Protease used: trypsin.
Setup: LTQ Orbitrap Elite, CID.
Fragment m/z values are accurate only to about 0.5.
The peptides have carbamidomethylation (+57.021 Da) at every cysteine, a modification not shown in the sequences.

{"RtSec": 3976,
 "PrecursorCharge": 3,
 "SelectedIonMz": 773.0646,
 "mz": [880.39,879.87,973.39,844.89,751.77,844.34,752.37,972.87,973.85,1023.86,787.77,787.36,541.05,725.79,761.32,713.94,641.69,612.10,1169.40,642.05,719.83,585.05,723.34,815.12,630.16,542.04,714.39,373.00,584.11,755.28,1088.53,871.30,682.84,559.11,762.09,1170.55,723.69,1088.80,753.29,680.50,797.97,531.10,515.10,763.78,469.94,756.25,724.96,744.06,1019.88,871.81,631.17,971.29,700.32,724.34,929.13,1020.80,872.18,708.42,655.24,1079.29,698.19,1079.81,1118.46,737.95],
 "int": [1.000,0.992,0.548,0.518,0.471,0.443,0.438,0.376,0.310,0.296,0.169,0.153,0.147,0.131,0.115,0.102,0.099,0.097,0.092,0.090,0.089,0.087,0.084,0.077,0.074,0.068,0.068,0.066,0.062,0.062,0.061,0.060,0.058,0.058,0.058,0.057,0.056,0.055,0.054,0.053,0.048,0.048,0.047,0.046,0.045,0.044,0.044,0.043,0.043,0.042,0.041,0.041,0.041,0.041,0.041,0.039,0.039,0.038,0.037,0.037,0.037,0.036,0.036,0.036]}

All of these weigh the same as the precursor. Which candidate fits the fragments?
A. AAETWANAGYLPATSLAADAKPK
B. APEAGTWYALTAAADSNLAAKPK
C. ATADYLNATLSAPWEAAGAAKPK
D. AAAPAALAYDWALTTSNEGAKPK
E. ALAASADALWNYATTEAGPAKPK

A, which is AAETWANAGYLPATSLAADAKPK.

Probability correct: 0.99
Peak labels: 373.00 b4; 541.05 b5-H2O or y5-NH3; 559.11 b5; 585.05 y12++; 612.10 b6-H2O or y6-NH3; 630.16 b6; 641.69 y13++; 723.34 y14++; 725.79 y21+++; 744.06 b7; 751.77 y15++; 787.77 y16++; 815.12 b8; 844.34 y17++; 879.87 y18++; 972.87 y19++; 1023.86 y20++; 1169.40 y12; 1170.55 y12 isotope